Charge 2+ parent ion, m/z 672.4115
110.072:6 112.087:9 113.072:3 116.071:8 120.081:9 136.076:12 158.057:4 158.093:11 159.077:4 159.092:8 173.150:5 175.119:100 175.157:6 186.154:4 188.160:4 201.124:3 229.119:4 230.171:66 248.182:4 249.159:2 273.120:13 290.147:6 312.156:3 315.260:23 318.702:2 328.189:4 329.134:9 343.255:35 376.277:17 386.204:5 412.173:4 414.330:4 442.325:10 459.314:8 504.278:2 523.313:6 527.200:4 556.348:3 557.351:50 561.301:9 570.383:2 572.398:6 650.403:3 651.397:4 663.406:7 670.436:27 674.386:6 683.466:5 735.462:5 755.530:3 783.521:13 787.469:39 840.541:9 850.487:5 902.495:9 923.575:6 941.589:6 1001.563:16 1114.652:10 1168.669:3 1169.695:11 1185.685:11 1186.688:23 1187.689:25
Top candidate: (+229.16)-LVDLLGTLDR, secure
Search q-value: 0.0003
Protein match: Serine/threonine-protein phosphatase 2A activator (PTPA, A0A669BIS5)
Species: Oreochromis niloticus
Stretches of unproven order: none
What each peak is:
110.072 6 ?
112.087 9 imm R-NH3
113.072 3 ?
116.071 8 ?
120.081 9 ?
136.076 12 ?
158.057 4 ?
158.093 11 y1-NH3+
159.077 4 int GT
159.092 8 ?
173.150 5 ?
175.119 100 y1+
175.157 6 ?
186.154 4 ?
188.160 4 ?
201.124 3 int DL-CO
229.119 4 int DL
230.171 66 tag ion
248.182 4 ?
249.159 2 ?
273.120 13 y2-NH3+
290.147 6 y2+
312.156 3 ?
315.260 23 a1+
318.702 2 ?
328.189 4 int VDL
329.134 9 ?
343.255 35 b1+
376.277 17 ?
386.204 5 y3-NH3+
412.173 4 ?
414.330 4 a2+
442.325 10 b2+
459.314 8 ?
504.278 2 y4+
523.313 6 ?
527.200 4 ?
556.348 3 ?
557.351 50 b3+
561.301 9 y5+
570.383 2 ?
572.398 6 ?
650.403 3 ?
651.397 4 ?
663.406 7 precursor-H2O++
670.436 27 b4+
674.386 6 y6+
683.466 5 ?
735.462 5 ?
755.530 3 a5+
783.521 13 b5+
787.469 39 y7+
840.541 9 b6+
850.487 5 ?
902.495 9 y8+
923.575 6 b7-H2O+
941.589 6 b7+
1001.563 16 y9+
1114.652 10 ?
1168.669 3 ?
1169.695 11 b9+
1185.685 11 ?
1186.688 23 ?
1187.689 25 ?

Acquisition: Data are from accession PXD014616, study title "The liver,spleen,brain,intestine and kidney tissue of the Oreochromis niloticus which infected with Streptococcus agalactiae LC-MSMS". Species sampled: Oreochromis niloticus niloticus. Nile tilapia were infected with a virulent Streptococcus agalactiae strain (HN016) or its attenuated passage-derived strain (YM001), alongside uninfected controls, to study how the pathogen causes acute meningitis. Host tissues were analysed by TMT-labelled quantitative proteomics with high-pH peptide fractionation. The sample: fraction: 5. Cleavage enzyme: trypsin. Fragmentation: HCD; instrument: Q Exactive.